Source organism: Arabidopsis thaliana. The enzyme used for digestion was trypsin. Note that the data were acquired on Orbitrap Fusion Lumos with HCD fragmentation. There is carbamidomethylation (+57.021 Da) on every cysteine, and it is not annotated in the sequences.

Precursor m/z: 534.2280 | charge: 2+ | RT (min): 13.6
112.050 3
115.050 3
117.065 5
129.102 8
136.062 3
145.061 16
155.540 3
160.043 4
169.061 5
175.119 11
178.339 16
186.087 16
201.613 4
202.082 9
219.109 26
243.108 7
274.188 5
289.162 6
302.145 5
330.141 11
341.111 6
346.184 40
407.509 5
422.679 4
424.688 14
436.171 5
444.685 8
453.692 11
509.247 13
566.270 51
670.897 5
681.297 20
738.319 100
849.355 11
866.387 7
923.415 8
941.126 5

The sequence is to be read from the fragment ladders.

Precursor: m/z 534.2280; charge: 2+; neutral mass: 1066.441 Da.

y ladder (C-terminus first), start = water + proton (19.018):
y1 175.119: +156.101 = R
y? 289.162: +114.043 = a gap consistent with N, or G + G
y? 346.184: +57.022 = G
y? 509.247: +163.063 = Y
y? 566.270: +57.023 = G
y? 681.297: +115.027 = D
y? 738.319: +57.022 = G
Whole peptide (MH+) minus the last y ion: 329.13 = an unassigned stretch

In the b series, reading runs from the N-terminus and begins at a proton (1.007):
b2 145.061: +144.054 = possibly G + S (order not shown)
b3 202.082: +57.021 = G
b4 330.141: +128.059 = Q

Partial sequence: [gap 144.054]GQGDGYG[gap 114.043]R.

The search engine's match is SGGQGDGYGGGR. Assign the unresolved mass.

144.054: SG, 144.053 by calculation
114.043: GG, 114.043 by calculation
The whole peptide comes to 1066.443 Da, against 1066.441 measured.

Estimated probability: 99%
Annotation: 738.32 -> y8, 566.27 -> y6, 346.18 -> y4, 681.30 -> y7, 186.09 -> int GQ, 145.06 -> b2, 424.69 -> y9-H2O 2+, 509.25 -> y5, 453.69 -> y10-NH3 2+, 175.12 -> y1, 330.14 -> b4, 849.36 -> y9-NH3, 202.08 -> b3, 243.11 -> int GGQ, 289.16 -> y3, 302.15 -> a4, 117.07 -> a2, 115.05 -> int GG